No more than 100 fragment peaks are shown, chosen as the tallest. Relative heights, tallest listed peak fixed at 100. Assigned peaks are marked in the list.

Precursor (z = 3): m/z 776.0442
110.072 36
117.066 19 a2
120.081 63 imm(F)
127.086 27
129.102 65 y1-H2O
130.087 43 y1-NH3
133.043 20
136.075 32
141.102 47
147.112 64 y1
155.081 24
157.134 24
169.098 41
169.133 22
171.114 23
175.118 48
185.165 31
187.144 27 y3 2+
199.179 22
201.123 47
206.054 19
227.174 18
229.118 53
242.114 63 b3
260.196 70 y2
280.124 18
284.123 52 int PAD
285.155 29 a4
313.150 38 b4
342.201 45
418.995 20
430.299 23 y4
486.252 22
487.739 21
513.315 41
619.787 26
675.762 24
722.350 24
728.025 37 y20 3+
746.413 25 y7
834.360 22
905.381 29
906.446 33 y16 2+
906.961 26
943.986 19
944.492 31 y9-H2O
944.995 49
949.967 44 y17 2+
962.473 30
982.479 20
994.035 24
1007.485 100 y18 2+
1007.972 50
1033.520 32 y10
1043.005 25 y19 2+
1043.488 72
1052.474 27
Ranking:
  SGPADSFNDRVFASEMNAGIIK - 90%
Chemical formula: C100H156N28O34S
Precursor mass error: +2.1 ppm
Share of listed intensity explained: 44%
Measured neutral mass: 2325.111 Da
Stretches of unproven order: S1-G2, F7-F12, A13-E15, M16-A18

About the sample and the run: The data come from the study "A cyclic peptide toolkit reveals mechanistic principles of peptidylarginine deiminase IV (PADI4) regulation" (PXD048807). Organism of origin: Mus musculus. Sample details: strain: E14 mouse embryonic stem cells; material: cell lysate; genotype: stable expression of human PADI4; extract: cyclic peptide pull-down. Protease used: trypsin. Instrument = Q Exactive; fragmentation = HCD.